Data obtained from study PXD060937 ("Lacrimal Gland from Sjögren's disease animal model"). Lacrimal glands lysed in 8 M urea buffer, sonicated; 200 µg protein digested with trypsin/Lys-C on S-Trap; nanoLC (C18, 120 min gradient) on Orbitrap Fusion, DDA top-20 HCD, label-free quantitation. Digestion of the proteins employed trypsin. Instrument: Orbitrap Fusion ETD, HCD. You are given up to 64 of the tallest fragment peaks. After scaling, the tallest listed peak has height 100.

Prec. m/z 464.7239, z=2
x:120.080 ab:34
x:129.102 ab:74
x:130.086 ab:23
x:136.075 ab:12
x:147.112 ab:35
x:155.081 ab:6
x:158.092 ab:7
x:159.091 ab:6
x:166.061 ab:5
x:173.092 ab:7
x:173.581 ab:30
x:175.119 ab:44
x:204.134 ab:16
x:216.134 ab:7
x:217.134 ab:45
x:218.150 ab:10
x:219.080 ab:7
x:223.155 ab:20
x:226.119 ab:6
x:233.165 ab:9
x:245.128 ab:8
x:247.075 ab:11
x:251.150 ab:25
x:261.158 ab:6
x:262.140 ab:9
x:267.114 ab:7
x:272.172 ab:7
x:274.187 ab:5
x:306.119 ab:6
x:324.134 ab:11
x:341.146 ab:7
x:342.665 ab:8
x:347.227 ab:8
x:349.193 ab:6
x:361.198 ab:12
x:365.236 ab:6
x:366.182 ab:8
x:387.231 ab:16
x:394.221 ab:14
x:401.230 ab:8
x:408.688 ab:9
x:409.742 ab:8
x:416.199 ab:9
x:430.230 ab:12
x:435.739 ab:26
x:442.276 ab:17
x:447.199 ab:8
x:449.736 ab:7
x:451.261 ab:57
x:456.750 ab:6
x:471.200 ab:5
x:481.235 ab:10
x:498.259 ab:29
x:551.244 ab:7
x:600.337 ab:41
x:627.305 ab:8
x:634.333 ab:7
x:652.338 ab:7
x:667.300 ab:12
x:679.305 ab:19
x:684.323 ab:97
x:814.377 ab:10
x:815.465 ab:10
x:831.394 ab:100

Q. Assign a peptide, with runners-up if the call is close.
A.
1) PFGEHWR - 0.99

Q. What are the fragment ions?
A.
y6 831.39
y5 684.32
a2 217.13
y1 175.12
immonium F 120.08
y3 498.26
y2 361.20
y5-NH3 667.30
int GEH 324.13
y3-NH3 481.24
y6-NH3 814.38
y6++ 416.20
y4 627.31
b2 245.13
y5++ 342.67
y1-NH3 158.09
immonium W 159.09
int GEH-H2O 306.12
int FGEH 471.20

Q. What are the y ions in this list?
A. y1, y2, y3, y4, y5 and y6.

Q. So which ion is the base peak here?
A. The ion at m/z 831.394 is y6, corresponding to the last 6 residues (FGEHWR), charge 1+.

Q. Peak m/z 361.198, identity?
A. That's y2 at m/z 361.198, in other words the last 2 residues (WR), charge 1+.